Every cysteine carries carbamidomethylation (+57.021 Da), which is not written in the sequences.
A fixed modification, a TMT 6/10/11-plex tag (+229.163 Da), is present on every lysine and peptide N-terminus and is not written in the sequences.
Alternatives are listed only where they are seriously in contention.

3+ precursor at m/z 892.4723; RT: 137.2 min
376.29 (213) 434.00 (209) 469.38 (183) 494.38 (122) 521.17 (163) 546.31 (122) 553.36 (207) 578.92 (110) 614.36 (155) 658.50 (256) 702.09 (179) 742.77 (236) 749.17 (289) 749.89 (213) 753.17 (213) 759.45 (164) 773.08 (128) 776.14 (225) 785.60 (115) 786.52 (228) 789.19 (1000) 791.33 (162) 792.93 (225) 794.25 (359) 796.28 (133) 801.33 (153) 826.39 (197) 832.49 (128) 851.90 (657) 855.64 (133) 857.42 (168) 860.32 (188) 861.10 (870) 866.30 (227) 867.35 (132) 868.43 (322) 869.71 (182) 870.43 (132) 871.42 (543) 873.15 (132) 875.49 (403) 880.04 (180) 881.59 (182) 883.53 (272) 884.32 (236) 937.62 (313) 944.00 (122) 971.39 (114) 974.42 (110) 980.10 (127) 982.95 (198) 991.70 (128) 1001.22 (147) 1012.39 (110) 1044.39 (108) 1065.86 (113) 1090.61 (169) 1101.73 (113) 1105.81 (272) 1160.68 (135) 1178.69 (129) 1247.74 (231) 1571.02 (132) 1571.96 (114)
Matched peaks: 546.31 is y(4), 974.42 is y(8), 1160.68 is y(10), 870.43 is y(16)^2, 614.36 is b(4), 376.29 is b(5)^2, 866.30 is b(6), 434.00 is b(6)^2, 937.62 is b(7), 469.38 is b(7)^2, 553.36 is b(9)^2, 658.50 is b(11)^2, 702.09 is b(12)^2, 794.25 is b(14)^2, 851.90 is b(15)^2, 944.00 is b(17)^2, 1001.22 is b(18)^2, 861.10 is y(7) or y(16)-H2O^2, 867.35 is b(6) iso1
Best match: LALSHDAPAPLSLADLADEQGWR, 0.99
Share of listed intensity explained: 34% | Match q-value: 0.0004 | From protein: Ubiquitinconjugating enzyme subfamily protein (PAPYR_6789, A0ABQ8UK41) | Location: 613-635 | Measured neutral mass: 2674.395 Da | Order not fixed by the main ion series: L1-S4, P8-A9, P10-L11, L16-A17, Q20-R23

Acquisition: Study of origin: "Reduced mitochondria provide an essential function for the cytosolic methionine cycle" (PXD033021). Origin (species): Paratrimastix pyriformis. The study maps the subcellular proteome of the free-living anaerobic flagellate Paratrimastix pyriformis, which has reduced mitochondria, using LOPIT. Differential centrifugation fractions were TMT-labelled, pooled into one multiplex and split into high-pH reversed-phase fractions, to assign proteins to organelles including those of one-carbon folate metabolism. Experimental condition: material: cells; tmt channels: differential centrifugation subcellular fractions (LOPIT). The proteins were cleaved with trypsin. For these measurements the instrument was Orbitrap Fusion and fragmentation was done by CID. Expect fragment mass errors of up to 0.5 m/z.